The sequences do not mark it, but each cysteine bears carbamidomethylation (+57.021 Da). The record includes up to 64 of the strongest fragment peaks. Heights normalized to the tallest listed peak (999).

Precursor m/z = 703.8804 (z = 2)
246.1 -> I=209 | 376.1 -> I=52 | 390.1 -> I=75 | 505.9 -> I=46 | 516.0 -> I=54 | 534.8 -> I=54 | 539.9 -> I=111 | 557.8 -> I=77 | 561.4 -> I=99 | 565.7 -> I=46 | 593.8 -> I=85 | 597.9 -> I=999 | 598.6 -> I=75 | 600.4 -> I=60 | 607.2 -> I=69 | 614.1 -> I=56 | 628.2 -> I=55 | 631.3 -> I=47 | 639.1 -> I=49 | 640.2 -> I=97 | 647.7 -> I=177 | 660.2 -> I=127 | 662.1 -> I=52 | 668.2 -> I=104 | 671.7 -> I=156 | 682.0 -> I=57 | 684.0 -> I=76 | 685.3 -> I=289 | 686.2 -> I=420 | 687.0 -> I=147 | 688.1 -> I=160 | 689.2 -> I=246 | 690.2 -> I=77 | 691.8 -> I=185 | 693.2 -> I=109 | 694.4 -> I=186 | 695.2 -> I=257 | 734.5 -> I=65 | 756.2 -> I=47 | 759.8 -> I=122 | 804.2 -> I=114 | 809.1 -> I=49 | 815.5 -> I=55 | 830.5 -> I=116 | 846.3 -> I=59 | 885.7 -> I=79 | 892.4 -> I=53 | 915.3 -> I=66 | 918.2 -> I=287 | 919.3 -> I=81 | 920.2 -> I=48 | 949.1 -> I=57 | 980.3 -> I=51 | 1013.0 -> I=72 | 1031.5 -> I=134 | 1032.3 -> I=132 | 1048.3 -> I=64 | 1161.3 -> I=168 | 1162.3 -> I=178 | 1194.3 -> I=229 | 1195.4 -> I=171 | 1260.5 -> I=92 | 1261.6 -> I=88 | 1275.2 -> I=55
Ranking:
1) LVYLNDKGEEVK - 99%
Modifications: none
Formula: C63H103N15O21
Intensity explained: 37%
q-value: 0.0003
Source protein: Ferredoxin--NADP reductase, chloroplastic (KP509_32G074200, A0A8T2QW06)
Location: 182-193
Species: Ceratopteris richardii
Neutral mass: 1405.746 Da
Assignments: y2 246.1, b3 376.1, y9^2 516.0, y10^2 597.9, y6 689.2, y7 804.2, b7 846.3, y8 918.2, y8+i 919.3, y9 1031.5, b10 1161.3, y10 1194.3, y10+i 1195.4, b11 1260.5, b11+i 1261.6

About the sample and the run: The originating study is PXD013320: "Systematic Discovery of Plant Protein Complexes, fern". Organism: Ceratopteris richardii. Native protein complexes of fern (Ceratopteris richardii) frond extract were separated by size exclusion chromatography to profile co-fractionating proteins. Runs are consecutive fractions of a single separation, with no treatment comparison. The sample: run type: fraction series; material: frond extract; extract: native extract, size exclusion chromatography. Digestion enzyme: trypsin. Source instrument: Orbitrap Fusion. Fragment m/z values are accurate only to about 0.5.